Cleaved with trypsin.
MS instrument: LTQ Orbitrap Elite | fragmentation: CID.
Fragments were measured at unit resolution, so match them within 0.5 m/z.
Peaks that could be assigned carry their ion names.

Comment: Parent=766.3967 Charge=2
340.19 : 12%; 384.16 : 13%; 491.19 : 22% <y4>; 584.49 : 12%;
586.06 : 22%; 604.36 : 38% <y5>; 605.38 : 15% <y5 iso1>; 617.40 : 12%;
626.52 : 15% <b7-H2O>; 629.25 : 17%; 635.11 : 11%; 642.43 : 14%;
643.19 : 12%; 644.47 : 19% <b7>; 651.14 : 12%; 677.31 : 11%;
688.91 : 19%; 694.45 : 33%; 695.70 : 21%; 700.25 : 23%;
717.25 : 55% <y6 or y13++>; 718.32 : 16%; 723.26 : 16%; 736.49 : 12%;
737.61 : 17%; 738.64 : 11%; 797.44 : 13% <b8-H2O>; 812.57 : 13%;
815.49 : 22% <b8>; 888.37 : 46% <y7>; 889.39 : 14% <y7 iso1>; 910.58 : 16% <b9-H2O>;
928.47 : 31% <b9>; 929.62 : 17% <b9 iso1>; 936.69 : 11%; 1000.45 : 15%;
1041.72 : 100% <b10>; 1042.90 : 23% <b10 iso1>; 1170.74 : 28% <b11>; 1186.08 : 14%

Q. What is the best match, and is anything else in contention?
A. VGDSSVVK(+43.01)IIELDD (90%)

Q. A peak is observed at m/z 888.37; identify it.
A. m/z 888.37 is labelled y7, which refers to the last 7 residues (KIIELDD), charge 1+.

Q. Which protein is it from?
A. Pyruvate kinase (CFC21_065086, A0A9R1HU34, Triticum aestivum), residues 514 to 527; number of other genes with the same peptide: 1.